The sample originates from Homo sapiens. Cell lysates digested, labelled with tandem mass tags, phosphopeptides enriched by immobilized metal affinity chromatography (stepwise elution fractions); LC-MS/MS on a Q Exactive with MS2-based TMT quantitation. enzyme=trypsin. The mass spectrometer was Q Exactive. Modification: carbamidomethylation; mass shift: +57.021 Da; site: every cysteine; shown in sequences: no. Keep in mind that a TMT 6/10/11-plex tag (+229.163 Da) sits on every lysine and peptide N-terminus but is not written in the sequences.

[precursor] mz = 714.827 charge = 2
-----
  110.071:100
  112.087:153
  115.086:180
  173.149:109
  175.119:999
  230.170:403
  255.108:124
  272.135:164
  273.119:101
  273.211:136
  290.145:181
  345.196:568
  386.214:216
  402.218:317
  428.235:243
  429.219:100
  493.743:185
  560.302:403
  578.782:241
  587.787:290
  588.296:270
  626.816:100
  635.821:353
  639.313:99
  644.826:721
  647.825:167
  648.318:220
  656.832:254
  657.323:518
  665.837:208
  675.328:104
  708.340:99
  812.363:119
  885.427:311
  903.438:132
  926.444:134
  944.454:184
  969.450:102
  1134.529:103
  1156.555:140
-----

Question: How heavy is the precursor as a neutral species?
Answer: Applying (m/z − 1.00728) × 2 yields 1427.639 Da.

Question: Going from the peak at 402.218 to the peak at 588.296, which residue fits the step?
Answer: Here the gap is 186.078, a match for tryptophan (W) with its residue mass of 186.079.

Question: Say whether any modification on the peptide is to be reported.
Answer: Yes. What should be reported: phosphorylation on S4.

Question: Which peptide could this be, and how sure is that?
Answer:
1) DGWS(+79.97)LDRDR - 0.99

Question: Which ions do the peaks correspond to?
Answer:
112.087	R-NH3 immonium
175.119	y1
230.170	tag ion
272.135	y2-H2O
273.119	y2-NH3
290.145	y2
345.196	b1
402.218	b2
428.235	y3-H2O
429.219	y3-NH3
493.743	y8-H3PO4++
560.302	a3
578.782	b8-H3PO4++
588.296	b3
657.323	b4-H3PO4
665.837	prec-H3PO4++
885.427	b6-H3PO4
1156.555	b8-H3PO4

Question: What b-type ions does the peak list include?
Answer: b1, b2 and b3.

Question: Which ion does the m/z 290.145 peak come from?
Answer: You are looking at y2 at m/z 290.145, which corresponds to the last 2 residues (DR), charge 1+.

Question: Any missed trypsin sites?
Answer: 1 in total, after R7.

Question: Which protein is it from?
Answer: RNA-binding protein 15 (RBM15, Q96T37), residues 619 to 627.